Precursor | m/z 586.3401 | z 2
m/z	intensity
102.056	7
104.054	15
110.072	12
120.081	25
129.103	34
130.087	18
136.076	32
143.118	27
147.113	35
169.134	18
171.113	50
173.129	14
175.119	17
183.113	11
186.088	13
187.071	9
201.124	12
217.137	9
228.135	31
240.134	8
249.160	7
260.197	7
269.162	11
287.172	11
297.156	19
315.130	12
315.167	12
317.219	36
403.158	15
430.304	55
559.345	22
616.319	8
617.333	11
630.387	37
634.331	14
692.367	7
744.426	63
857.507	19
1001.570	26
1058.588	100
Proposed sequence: IGGSLNAELGLK, 0.99
Error: +4.1 ppm; Bond coverage: 11 of 11; Order not fixed by the main ion series: none
Matched peaks: 102.056 [immonium E], 129.103 [y1-H2O], 130.087 [y1-NH3], 143.118 [a2], 147.113 [y1], 171.113 [b2], 173.129 [internal SL-CO], 183.113 [internal SL-H2O], 186.088 [internal NA], 201.124 [internal SL], 228.135 [b3], 260.197 [y2], 287.172 [a4], 297.156 [b4-H2O], 315.130 [internal NAE], 315.167 [b4], 317.219 [y3], 430.304 [y4], 559.345 [y5], 630.387 [y6], 744.426 [y7], 857.507 [y8], 1001.570 [y10], 1058.588 [y11]

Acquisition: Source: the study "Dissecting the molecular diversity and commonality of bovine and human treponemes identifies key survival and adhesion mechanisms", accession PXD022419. Sample details: material: cell pellet. Digestion: trypsin. The mass spectrometer used for acquisition was Q Exactive.